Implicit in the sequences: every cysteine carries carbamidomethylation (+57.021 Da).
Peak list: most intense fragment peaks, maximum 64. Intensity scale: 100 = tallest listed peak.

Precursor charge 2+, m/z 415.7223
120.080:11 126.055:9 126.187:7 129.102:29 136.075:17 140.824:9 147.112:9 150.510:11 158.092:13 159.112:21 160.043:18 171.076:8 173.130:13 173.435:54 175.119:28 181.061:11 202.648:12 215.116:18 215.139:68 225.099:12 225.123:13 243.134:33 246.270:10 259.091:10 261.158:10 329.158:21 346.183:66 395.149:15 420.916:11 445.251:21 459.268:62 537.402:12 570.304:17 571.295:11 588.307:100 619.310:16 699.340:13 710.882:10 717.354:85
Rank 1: IEELGGGR
Estimated probability: 99%
Elemental formula: C34H59N11O13
Calculated monoisotopic mass: 829.4294 Da
Matched intensity: 60%
Taxon: Mus musculus
Fragment ions: 158.092 -> y1-NH3, 175.119 -> y1, 215.116 -> y2-NH3, 215.139 -> a2, 225.123 -> b2-H2O, 243.134 -> b2, 259.091 -> internal EE, 329.158 -> y4-NH3, 346.183 -> y4, 459.268 -> y5, 570.304 -> y6-H2O, 588.307 -> y6, 699.340 -> y7-H2O, 717.354 -> y7

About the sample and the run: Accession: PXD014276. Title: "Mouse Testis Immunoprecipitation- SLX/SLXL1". The analysed material came from Mus musculus. The sample: material: testis lysate; treatment: SLX/SLXL1 antibody immunoprecipitation. Digest: trypsin. Fragmentation mode: HCD.